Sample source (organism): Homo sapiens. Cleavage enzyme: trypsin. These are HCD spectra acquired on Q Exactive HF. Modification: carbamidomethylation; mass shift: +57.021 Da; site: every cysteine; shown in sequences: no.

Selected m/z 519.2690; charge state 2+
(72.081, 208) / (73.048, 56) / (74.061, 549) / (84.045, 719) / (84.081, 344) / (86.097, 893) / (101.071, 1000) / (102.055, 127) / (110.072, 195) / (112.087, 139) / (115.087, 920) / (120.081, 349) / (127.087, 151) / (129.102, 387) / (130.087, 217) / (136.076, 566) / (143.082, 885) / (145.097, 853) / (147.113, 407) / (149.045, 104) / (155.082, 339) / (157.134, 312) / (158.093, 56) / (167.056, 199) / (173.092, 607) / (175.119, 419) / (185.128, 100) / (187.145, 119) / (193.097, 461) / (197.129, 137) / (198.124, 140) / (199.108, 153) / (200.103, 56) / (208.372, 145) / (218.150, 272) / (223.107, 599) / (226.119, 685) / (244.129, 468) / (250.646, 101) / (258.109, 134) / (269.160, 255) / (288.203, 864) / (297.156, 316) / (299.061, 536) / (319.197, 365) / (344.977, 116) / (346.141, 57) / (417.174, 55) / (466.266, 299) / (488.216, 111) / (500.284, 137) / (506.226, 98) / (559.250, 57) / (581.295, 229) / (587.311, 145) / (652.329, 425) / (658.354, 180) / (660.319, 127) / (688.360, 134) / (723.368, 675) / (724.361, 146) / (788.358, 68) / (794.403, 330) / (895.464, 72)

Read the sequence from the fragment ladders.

For precursor m/z 519.2690 and charge 2+: neutral mass 1036.523 Da.

y ions in order from the C-terminus, measured from water plus a proton (19.018):
y1 147.113: +128.095 = K
y2 218.150: +71.037 = A
y3 319.197: +101.047 = T
y4 466.266: +147.069 = F
y5 581.295: +115.029 = D
y6 652.329: +71.034 = A
y7 723.368: +71.039 = A
y8 794.403: +71.035 = A
MH+ exceeds the last y ion by 243.13, corresponding to possibly D + K, or R + S (order not shown)

b ladder as read from the N-terminus, with a proton (1.007) as the base:
b2 143.082: +142.075 = perhaps A + A
b3 244.129: +101.047 = T

Putting the steps together: (142.075 Da)TAAADFTAK. This is not a full sequence.

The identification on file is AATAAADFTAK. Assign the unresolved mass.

142.075 Da is AA, whose residues add up to 142.074.
Peptide mass: 1036.519 Da (calculated).

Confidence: high, 99%
Fragment assignments: 74.061 -> imm T; 84.081 -> imm K-NH3; 115.087 -> a2; 120.081 -> imm F; 129.102 -> y1-H2O; 130.087 -> y1-NH3; 143.082 -> b2; 147.113 -> y1; 218.150 -> y2; 226.119 -> b3-H2O; 244.129 -> b3; 258.109 -> int AAD; 297.156 -> b4-H2O; 319.197 -> y3; 466.266 -> y4; 581.295 -> y5; 652.329 -> y6; 723.368 -> y7; 794.403 -> y8